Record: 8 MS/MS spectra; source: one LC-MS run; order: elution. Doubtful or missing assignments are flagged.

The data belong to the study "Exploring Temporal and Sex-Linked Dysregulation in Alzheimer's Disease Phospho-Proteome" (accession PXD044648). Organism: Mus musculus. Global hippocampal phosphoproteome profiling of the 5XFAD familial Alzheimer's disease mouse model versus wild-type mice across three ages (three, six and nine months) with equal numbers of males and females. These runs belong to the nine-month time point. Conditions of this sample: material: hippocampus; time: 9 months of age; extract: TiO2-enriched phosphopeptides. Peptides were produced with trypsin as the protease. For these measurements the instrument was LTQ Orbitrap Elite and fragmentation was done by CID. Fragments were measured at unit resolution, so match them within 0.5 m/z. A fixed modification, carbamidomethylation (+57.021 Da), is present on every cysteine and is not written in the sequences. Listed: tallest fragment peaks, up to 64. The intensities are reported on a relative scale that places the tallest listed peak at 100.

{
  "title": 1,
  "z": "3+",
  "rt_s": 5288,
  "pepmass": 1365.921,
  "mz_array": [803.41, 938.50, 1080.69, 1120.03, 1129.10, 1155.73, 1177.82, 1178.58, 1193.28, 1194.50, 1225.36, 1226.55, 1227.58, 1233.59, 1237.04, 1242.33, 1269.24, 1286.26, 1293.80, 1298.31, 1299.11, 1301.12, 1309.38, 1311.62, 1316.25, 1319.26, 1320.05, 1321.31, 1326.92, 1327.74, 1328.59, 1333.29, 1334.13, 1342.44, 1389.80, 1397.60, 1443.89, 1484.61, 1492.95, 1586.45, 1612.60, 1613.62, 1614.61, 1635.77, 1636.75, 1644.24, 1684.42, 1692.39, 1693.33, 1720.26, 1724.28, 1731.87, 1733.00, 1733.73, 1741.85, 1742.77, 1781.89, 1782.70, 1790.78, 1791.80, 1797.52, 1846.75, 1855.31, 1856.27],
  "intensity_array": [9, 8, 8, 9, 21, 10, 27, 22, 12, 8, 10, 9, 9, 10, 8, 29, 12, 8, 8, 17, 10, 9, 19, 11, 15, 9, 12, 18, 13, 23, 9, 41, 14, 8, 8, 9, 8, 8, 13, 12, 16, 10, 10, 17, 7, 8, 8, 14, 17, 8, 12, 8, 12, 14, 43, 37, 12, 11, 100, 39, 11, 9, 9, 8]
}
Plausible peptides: {"DSALEPVN(deam)GEVMDAALKPSLTTEDEDS(ph)T(ph)SEGLEEDLK": "65%", "DSALEPVNGEVMDAALKPS(ph)LTTEDEDSTS(ph)EGLEEDLK isolated at M+1": "5%"}
Fragment ions, assuming the first:
ion	m/z
y7	803.41
y19-H3PO4 2+	1080.69
y20 2+	1177.82
y21-H3PO4 2+	1193.28
y36 3+	1327.74
precursor-H3PO4 3+	1333.29
y26-H3PO4 2+	1443.89
y26 2+	1492.95
y29-H3PO4 2+	1586.45
b17	1741.85
b17 iso1	1742.77
y32 2+	1790.78
y33 2+	1855.31

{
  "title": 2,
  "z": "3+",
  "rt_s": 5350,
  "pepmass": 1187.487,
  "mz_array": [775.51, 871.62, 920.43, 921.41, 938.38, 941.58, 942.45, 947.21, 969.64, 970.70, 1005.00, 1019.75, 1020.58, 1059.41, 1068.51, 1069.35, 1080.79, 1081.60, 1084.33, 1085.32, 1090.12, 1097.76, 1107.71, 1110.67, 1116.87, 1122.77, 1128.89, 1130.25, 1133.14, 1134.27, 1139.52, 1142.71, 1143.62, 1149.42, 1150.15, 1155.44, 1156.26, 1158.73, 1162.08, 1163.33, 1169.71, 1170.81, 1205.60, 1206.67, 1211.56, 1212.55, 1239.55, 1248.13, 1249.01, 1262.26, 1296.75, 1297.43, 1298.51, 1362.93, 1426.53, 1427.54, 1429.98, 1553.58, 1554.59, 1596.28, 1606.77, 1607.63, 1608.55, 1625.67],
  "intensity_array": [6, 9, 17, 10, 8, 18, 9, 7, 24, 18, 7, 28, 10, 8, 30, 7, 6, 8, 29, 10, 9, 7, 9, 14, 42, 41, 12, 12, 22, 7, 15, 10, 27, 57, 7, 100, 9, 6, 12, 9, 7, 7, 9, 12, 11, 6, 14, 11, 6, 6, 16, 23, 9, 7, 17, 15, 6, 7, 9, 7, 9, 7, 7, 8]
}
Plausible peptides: {"RDTSS(ph)NDINGGVEPTPSTVS(ph)T(ph)PS(ph)PSADLLGLR": "30%", "RDTS(ph)SNDINGGVEPTPSTVS(ph)T(ph)PS(ph)PSADLLGLR": "30%", "RDT(ph)SSNDINGGVEPTPSTVS(ph)T(ph)PS(ph)PSADLLGLR": "10%", "RDT(ph)SSNDINGGVEPT(ph)PSTVST(ph)PS(ph)PSADLLGLR": "5%"}
Fragment ions, assuming the first:
ion	m/z
b8-H3PO4	871.62
y9 or a8	941.58
y17 2+ or b8	969.64
y19 2+	1068.51
y20-H3PO4 2+	1084.33
y11-H3PO4	1107.71
y20 2+	1133.14
y11	1205.60
b12 or y24 2+	1296.75
y13	1553.58
y30-H3PO4 2+	1596.28
b15-NH3	1606.77
b15-NH3 iso1	1607.63

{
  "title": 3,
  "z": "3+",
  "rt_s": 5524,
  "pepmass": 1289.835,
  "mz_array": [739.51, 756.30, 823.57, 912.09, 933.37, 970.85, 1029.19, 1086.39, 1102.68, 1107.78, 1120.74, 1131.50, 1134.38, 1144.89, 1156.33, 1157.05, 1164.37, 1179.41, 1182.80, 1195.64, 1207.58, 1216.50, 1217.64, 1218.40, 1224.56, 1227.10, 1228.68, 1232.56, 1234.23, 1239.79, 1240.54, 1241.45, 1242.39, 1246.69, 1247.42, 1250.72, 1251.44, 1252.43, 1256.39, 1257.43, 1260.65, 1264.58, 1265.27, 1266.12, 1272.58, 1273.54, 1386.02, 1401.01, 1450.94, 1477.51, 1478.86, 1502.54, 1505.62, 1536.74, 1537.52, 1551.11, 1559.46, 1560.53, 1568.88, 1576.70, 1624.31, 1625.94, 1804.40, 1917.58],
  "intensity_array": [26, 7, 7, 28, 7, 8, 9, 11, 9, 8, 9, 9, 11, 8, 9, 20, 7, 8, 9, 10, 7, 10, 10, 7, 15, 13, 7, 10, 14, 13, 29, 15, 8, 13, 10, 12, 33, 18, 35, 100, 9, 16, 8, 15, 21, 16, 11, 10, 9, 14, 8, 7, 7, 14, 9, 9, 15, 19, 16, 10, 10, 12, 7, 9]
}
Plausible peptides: {"IFDEIMGCFCDS(ph)PPQ(deam)S(ph)PTFPESGHTSLYDEDK": "55%", "IFDEIMGCFCDS(ph)PPQS(ph)PTFPESGHTSLYDEDK isolated at M+1": "30%"}
Fragment ions, assuming the first:
ion	m/z
y19 3+ or y13 2+	739.51
y16 2+	912.09
y20 2+	1157.05
y10	1164.37
b20-H3PO4 2+ or b19 2+	1195.64
y21 2+	1240.54
y11	1251.44
y11 iso1	1252.43
precursor-H3PO4 3+	1257.43
b25-H3PO4 2+	1450.94
y13	1477.51
b27-H3PO4 2+ or y26-H2O 2+	1551.11
y26 2+	1560.53
y27-H3PO4 2+	1576.70
y27 2+	1625.94
y30 2+	1804.40

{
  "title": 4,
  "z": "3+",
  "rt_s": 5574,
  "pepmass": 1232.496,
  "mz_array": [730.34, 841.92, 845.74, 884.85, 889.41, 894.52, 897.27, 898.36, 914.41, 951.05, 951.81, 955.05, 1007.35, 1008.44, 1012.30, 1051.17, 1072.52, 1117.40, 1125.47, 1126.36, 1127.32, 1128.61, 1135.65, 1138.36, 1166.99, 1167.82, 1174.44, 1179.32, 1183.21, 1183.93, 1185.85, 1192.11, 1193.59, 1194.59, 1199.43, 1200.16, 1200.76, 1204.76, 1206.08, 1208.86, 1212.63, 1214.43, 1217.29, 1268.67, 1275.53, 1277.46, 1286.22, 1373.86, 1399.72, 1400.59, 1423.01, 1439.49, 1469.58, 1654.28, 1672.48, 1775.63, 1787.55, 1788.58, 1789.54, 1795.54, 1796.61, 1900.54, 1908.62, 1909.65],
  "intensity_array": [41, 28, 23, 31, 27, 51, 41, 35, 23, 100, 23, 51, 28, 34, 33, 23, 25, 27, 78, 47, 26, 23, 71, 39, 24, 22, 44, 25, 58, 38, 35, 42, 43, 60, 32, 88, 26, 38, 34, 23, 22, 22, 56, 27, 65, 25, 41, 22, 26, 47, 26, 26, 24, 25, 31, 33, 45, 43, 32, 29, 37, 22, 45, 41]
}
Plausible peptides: {"EHFCDYTEDELNEILN(deam)GM(ox)DEVLDS(ph)PEDLEK": "90%"}
Fragment ions:
ion	m/z
y6	730.34
b13 2+	841.92
y15 2+	894.52
y7	897.27
y8-H3PO4	914.41
y16 2+	951.05
b15 2+	955.05
y17 2+	1007.35
y8	1012.30
y9	1125.47
y9 iso1	1126.36
b9-H2O	1179.32
y20 2+	1185.85
precursor-H3PO4 3+	1200.16
b21-NH3 2+ or b21-H2O 2+	1277.46
b21 2+	1286.22
y24-H3PO4 2+	1373.86
y24 2+	1423.01
b11	1439.49
b27 2+	1654.28
y14	1672.48
b29 2+	1775.63
y15	1787.55
y15 iso1	1788.58
b14	1795.54
b14 iso1	1796.61
y16	1900.54
b15	1908.62
b15 iso1	1909.65

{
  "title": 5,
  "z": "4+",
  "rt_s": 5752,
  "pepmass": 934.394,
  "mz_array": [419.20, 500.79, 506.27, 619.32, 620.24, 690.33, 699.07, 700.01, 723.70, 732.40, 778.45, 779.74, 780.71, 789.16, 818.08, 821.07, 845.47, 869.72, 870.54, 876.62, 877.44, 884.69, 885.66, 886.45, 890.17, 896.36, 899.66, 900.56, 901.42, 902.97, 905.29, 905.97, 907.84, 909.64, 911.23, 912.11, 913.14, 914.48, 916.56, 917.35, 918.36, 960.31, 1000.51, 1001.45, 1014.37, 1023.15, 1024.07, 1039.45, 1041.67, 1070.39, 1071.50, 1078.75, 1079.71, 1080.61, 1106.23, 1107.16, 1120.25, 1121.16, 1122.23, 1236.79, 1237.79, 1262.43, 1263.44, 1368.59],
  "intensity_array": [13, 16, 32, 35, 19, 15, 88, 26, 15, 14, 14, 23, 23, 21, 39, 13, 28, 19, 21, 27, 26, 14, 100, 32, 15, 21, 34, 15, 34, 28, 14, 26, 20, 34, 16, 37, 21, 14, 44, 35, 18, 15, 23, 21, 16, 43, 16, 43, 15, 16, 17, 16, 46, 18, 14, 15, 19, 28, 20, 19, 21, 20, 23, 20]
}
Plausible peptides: {"AEEEECENDGVGGSLLCSYGT(ph)PPDSPGNLLSFPR isolated at M+1": "40%", "AEEEECENDGVGGSLLCSYGTPPDS(ph)PGNLLSFPR isolated at M+1": "10%", "AEEEECENDGVGGS(ph)LLCSYGTPPDSPGNLLSFPR isolated at M+1": "10%", "AEEEECEN(deam)DGVGGSLLCSYGT(ph)PPDSPGNLLSFPR": "10%"}
Fragment ions, assuming the first:
ion	m/z
y3	419.20
y9 2+	500.79
y4	506.27
y5	619.32
y5 iso1	620.24
y13 2+	699.07
y6	732.40
y15 2+	818.08
y16 2+	899.66
precursor-H3PO4 4+	909.64
b17-H2O 2+	916.56
y9	1000.51
y18 2+	1023.15
y19 2+	1079.71
b9	1106.23
y23 2+	1236.79
b11	1262.43

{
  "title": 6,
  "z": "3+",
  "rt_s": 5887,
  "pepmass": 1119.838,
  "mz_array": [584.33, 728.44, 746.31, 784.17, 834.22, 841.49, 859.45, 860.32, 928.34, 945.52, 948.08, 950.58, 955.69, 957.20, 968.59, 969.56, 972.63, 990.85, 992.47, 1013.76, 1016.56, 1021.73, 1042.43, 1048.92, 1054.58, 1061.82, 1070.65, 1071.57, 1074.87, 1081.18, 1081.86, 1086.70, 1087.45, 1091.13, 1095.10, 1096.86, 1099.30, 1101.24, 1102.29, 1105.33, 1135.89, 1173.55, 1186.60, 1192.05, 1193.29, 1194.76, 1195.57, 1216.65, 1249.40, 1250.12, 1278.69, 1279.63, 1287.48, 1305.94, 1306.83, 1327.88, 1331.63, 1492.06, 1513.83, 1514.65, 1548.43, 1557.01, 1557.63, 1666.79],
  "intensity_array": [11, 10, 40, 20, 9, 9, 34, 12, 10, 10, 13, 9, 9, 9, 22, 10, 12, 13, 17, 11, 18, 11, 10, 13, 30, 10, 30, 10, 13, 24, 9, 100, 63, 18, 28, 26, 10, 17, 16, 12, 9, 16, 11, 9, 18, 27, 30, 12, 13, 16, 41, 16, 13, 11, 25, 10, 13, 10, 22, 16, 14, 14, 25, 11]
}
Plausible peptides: {"TPGLSQSLALS(ph)SDESLDMIDDEILDDGQSPK isolated at M+1": "40%", "TPGLSQSLALSS(ph)DESLDMIDDEILDDGQSPK isolated at M+1": "35%", "TPGLSQSLALSSDES(ph)LDMIDDEILDDGQSPK isolated at M+1": "10%"}
Fragment ions, assuming the first:
ion	m/z
b6	584.33
b15-H3PO4 2+ or y7-H2O	728.44
y7	746.31
b16 2+	834.22
y8	859.45
y8 iso1	860.32
b18-H2O 2+	948.08
b10-H2O	950.58
b18 2+	957.20
b10	968.59
b10 iso1	969.56
y9	972.63
b19 2+	1013.76
b20 2+	1070.65
precursor-H3PO4 3+	1086.70
b22 2+	1193.29
y11	1216.65
b23 2+	1249.40
y23 2+	1287.48
b24 2+	1305.94
y12	1331.63
b28 2+	1513.83
b30-H3PO4 2+ or b29 2+	1557.01
b16	1666.79

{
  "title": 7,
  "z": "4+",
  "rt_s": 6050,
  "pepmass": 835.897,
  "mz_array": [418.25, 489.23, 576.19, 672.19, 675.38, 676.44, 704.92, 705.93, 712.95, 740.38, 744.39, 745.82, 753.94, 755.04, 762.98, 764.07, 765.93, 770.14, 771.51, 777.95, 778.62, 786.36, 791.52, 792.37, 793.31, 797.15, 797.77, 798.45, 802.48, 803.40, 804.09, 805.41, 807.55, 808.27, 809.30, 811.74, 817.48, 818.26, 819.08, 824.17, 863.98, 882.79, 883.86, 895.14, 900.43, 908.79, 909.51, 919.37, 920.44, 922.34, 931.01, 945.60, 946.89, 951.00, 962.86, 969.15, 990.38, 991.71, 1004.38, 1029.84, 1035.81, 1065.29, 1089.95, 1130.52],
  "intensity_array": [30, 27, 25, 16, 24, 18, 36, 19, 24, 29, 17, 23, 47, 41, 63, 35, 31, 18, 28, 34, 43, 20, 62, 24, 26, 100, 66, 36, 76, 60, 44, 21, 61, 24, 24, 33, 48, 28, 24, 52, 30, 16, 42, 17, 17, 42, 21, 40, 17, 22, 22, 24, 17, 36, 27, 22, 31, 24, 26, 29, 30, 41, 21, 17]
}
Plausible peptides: {"HLSNVSSTGS(ph)IDM(ox)VDSPQLATLADEVSASLAK isolated at M+1": "25%", "HLS(ph)NVSSTGSIDM(ox)VDSPQLATLADEVSASLAK isolated at M+1": "20%", "HLSNVS(ph)STGSIDM(ox)VDSPQLATLADEVSASLAK isolated at M+1": "15%", "HLSNVSS(ph)TGSIDM(ox)VDSPQLATLADEVSASLAK isolated at M+1": "15%"}
Fragment ions, assuming the first:
ion	m/z
y4	418.25
y5	489.23
y6	576.19
y7	675.38
b14 2+	762.98
b15-H3PO4 2+	771.51
y8-H2O	786.36
y16 2+	807.55
b8-H2O	808.27
b8-NH3	809.30
b16 2+	863.98
y18 2+	908.79
y9	919.37
y9 iso1	920.44
y10	990.38

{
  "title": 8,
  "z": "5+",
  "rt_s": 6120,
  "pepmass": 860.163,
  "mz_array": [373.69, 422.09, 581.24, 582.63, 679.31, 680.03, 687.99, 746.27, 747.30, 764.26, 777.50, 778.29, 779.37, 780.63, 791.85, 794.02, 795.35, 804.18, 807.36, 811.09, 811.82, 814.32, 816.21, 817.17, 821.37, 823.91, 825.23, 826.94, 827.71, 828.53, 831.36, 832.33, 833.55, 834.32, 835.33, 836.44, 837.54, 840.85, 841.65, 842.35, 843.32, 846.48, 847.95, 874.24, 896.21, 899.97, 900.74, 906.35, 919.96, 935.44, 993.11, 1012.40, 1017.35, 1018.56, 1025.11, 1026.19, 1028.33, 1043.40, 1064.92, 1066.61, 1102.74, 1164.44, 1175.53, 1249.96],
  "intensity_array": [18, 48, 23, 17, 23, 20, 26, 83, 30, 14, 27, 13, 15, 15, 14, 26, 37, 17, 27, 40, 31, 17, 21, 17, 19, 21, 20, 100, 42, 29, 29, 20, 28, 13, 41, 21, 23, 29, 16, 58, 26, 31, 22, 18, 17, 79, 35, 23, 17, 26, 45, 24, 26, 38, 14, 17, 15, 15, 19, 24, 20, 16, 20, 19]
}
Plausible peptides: {"LIPLLEQPVTEDDS(ph)EEEFFDAPCS(ph)PLEECPQVSCR isolated at M+1": "45%", "LIPLLEQPVT(ph)EDDSEEEFFDAPCS(ph)PLEECPQVSCR isolated at M+1": "40%"}
Fragment ions, assuming the first:
ion	m/z
y6 2+	373.69
y3	422.09
b6	679.31
y11 2+	687.99
y6	746.27
y6 iso1	747.30
b7	807.36
y14 2+	899.97
y7	906.35
y15 2+	935.44
y16 2+	993.11
y8-H2O or y17-H3PO4 2+	1017.35
y17 2+	1066.61
y9	1164.44